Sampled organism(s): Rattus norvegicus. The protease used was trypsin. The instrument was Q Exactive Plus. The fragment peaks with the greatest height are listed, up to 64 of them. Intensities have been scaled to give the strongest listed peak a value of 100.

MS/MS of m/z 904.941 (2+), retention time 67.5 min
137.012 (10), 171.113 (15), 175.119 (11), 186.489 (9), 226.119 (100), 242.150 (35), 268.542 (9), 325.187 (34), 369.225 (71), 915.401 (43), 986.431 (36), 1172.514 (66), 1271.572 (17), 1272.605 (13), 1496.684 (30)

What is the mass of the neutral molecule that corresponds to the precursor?
1807.867 Da, where the mass equals 2 times (m/z − 1.00728).

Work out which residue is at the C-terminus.
The residue is arginine (R).

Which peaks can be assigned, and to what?
- 175.119: y1
- 369.225: y3
- 915.401: y8
- 986.431: y9
- 1172.514: y10
- 1271.572: y11
- 1496.684: y13
- 171.113: b2
- 242.150: b3
- 226.119: internal-PQ
- 325.187: internal-PQV

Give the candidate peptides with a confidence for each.
VAAAPQVWAGC[+57.0215]AEEPPR
Est. probability: 99%

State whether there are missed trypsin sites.
Count: 0.

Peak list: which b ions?
b2 and b3.